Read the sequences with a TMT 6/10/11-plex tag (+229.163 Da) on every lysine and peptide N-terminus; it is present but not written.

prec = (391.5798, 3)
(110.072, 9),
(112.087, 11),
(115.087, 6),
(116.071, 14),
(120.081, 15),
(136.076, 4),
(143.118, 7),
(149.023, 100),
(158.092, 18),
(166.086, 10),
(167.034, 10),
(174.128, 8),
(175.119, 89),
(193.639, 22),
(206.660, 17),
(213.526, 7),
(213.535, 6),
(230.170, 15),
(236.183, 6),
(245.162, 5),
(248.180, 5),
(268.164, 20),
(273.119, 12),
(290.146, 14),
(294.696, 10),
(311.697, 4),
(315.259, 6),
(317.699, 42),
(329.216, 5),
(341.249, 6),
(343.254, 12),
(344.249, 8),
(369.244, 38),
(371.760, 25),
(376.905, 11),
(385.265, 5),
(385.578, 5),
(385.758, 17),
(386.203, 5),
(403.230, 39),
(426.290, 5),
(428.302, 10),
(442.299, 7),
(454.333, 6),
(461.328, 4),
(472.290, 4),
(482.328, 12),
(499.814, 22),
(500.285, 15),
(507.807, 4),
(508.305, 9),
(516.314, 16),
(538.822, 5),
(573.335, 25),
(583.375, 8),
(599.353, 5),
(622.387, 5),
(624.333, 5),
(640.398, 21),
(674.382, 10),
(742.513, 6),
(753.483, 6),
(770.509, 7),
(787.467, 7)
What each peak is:
* 175.119 = y1
* 290.146 = y2
* 403.230 = y3
* 516.314 = y4
* 573.335 = y5
* 674.382 = y6
* 787.467 = y7
* 193.639 = b1++
* 329.216 = b4++
* 770.509 = b5
* 385.758 = b5++
* 442.299 = b6++
* 499.814 = b7++
* 158.092 = y1-NH3
* 273.119 = y2-NH3
* 386.203 = y3-NH3
* 482.328 = b2-NH3
* 583.375 = b3-NH3
* 640.398 = b4-NH3
* 753.483 = b5-NH3
* 742.513 = a5
* 385.578 = precursor-H2O+++
* 112.087 = imm R-NH3
* 230.170 = tag ion
Proposed peptide: RLTGLLDR 99%
Modified residues: only the fixed ones
Formula: C48[13C]4H94N15[15N]O14
Intensity explained: 45%
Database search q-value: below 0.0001
Source protein: Alpha-protein kinase 3 (ZNF592, A0A3Q2H1S7)
Position in protein: 1141-1148
Species: Equus caballus

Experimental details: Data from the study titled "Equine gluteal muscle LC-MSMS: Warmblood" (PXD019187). Origin (species): Equus caballus. Experimental condition: strain: Warmblood; material: gluteus medius muscle; mixed groups: myofibrillar myopathy and control horses in one TMT10 set; extract: RIPA buffer protein extract, tryptic peptides. Enzyme: trypsin. Acquisition was done on Q Exactive HF.